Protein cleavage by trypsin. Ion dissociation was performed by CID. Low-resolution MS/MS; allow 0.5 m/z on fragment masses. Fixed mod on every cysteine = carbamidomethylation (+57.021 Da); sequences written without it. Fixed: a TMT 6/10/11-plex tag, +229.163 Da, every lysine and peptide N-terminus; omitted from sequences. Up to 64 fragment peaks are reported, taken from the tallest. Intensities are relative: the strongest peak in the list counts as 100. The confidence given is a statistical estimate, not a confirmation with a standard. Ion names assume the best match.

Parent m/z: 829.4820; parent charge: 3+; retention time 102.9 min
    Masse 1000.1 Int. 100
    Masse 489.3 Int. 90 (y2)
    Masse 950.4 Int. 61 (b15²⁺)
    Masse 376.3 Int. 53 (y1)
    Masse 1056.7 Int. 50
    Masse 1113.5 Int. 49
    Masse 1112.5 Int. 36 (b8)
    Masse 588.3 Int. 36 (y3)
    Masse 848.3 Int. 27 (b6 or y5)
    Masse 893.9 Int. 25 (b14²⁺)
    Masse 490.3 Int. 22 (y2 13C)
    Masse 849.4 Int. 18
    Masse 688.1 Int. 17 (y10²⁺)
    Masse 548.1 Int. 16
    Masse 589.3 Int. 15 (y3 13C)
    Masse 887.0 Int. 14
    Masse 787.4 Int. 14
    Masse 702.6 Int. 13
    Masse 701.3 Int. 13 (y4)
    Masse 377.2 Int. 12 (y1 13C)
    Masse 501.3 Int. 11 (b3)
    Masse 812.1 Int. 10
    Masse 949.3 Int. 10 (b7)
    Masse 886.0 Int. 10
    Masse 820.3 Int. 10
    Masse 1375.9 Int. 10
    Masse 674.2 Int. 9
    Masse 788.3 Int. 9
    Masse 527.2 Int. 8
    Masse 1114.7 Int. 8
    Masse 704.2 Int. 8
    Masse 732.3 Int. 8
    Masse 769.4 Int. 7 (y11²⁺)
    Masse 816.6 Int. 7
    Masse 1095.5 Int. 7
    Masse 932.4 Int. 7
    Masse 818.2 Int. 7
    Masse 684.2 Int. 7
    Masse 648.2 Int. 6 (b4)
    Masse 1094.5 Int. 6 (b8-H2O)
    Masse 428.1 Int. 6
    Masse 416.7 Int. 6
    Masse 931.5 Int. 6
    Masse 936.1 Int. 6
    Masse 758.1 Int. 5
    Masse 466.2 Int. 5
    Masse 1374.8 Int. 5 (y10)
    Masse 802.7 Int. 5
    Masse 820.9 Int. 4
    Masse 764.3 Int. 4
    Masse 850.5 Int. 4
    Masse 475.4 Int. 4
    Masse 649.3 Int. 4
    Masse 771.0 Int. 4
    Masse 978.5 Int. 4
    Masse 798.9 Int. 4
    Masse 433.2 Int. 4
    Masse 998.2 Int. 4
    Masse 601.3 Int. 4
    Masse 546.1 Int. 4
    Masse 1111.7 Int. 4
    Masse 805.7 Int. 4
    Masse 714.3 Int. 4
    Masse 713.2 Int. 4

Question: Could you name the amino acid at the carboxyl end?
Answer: Lysine [K].

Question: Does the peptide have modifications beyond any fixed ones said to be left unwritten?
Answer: No modification to report.

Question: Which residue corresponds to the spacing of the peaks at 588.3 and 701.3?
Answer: Difference 113.0, in line with leucine or isoleucine (L/I) (residue mass 113.1).

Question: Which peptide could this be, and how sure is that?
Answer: SAIFSITYPSQDVFLVIK [0.99]

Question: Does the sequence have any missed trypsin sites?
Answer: No.

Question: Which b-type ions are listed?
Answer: b3, b4, b7, b8, b14 and b15.

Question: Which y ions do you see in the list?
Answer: y1, y2, y3, y4, y10 and y11.

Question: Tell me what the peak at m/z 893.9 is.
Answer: At m/z 893.9: b14²⁺, corresponding to the first 14 residues (SAIFSITYPSQDVF), charge 2+.